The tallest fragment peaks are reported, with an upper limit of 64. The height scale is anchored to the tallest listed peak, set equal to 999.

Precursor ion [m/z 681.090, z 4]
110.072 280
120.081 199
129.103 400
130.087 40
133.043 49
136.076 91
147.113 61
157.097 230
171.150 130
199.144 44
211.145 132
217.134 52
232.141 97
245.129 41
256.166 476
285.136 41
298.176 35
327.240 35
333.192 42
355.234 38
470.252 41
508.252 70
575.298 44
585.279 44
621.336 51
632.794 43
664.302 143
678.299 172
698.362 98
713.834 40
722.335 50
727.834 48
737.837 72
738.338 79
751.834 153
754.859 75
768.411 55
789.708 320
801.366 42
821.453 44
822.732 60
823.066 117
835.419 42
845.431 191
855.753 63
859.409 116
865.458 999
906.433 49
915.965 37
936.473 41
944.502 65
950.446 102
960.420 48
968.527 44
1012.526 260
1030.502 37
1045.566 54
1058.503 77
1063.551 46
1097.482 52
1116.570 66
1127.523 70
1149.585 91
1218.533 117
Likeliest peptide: GVVVPTRFGNADGAAC(cam)HFPFIFEGR (prob. 90%)
Modified residues: carbamidomethylation on C16 | Cleavages seen: 11 of 24 | Species: Homo sapiens | Neutral mass: 2720.331 Da
Matched peaks:
- 232.141: y2 +GR
- 508.252: y4 +FE
- 621.336: y5 +I
- 768.411: y6 +F
- 865.458: y7 +P
- 1012.526: y8 +F
- 1149.585: y9 +H
- 575.298: y9^2
- 754.859: y13^2
- 789.708: y21^3
- 822.732: y22^3 +V
- 855.753: y23^3 +V
- 157.097: b2 +GV
- 256.166: b3 +V
- 355.234: b4 +V
- 129.103: a2
- 327.240: a4
- 171.150: VV-CO internal
- 199.144: VV internal
- 217.134: FP-CO internal
- 245.129: FP internal
- 285.136: HF internal
- 298.176: VPT internal
- 110.072: imm. H
- 120.081: imm. F
- 133.043: imm. C(cam)
- 823.066: y22^3+i

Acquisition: The sample originates from Homo sapiens. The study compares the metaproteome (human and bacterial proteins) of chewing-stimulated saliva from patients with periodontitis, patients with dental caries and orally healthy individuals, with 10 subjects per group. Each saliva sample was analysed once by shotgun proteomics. Sample details: material: stimulated saliva; extract: LysC and trypsin digest; method: nano-LC C18 reversed phase, Q Exactive HF, top12 DDA HCD. Proteolysis: trypsin. Precursors were fragmented using HCD.